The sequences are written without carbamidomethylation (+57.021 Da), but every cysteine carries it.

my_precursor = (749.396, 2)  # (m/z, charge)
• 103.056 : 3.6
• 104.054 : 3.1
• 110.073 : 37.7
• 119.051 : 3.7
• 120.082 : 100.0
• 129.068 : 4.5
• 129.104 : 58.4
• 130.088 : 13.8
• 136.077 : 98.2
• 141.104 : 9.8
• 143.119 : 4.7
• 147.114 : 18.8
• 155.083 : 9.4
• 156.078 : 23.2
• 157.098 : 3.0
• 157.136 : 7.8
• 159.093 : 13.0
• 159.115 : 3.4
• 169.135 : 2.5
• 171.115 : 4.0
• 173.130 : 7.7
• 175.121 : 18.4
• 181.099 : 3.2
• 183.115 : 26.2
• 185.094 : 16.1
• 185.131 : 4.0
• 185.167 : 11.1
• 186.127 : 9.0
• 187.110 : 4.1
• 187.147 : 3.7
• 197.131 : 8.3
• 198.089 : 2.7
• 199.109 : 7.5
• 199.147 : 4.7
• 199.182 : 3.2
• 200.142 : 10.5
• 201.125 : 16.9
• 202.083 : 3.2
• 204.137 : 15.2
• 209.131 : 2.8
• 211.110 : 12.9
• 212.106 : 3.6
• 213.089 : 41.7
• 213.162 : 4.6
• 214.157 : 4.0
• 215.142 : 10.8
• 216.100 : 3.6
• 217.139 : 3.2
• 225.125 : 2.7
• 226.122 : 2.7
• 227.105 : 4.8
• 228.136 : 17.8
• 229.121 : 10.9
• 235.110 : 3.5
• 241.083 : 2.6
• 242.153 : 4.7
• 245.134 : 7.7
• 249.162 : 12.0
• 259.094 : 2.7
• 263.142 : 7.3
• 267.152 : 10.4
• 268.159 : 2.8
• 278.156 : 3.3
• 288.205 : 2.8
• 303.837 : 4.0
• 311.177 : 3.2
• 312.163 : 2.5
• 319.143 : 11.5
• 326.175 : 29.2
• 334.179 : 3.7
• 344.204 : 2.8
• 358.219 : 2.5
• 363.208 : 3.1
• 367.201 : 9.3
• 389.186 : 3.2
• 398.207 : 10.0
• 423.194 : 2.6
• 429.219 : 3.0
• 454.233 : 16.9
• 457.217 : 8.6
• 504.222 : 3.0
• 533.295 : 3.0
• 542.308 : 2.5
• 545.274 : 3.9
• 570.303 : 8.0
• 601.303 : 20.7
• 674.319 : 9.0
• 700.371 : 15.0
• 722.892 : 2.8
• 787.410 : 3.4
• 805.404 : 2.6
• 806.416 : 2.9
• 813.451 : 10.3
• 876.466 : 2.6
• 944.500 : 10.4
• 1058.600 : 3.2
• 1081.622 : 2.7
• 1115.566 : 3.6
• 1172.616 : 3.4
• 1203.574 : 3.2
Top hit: LN(deam)PDLMLVFSYGK
Certainty: 0.70
Competing matches: LNPDLMLVFSYGK via the M+1 peak (0.30)
A deamidated peptide is hard to tell from a heavier isotope of the unmodified one.
Neutral mass: 1496.777 Da
Matched peaks under the best match: 104.054 = imm. M, 120.082 = imm. F, 129.104 = y1-H2O, 130.088 = y1-NH3, 136.077 = imm. Y, 147.114 = y1, 185.094 = int N(deam)P-CO, 185.167 = int LV-CO, 186.127 = y2-H2O, 187.110 = y2-NH3, 201.125 = a2, 204.137 = y2, 211.110 = b2-H2O, 213.089 = int N(deam)P, 213.162 = int LV, 217.139 = int LM-CO, 229.121 = b2, 235.110 = int FS, 245.134 = int LM, 326.175 = b3, 334.179 = int VFS, 344.204 = int MLV, 358.219 = int LML, 367.201 = y3, 423.194 = b4-H2O, 454.233 = y4, 457.217 = int PDLM, 570.303 = int PDLML, 601.303 = y5, 700.371 = y6, 813.451 = y7, 944.500 = y8, 1172.616 = y10

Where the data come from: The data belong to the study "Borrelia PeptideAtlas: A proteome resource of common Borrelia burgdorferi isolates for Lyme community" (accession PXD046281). The sample material stems from Borreliella burgdorferi. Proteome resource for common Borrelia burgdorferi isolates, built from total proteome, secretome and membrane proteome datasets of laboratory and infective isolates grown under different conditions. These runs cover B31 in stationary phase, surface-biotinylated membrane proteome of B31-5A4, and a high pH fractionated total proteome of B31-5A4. Sample conditions: strain: B31; time: stationary phase; method: Q Exactive.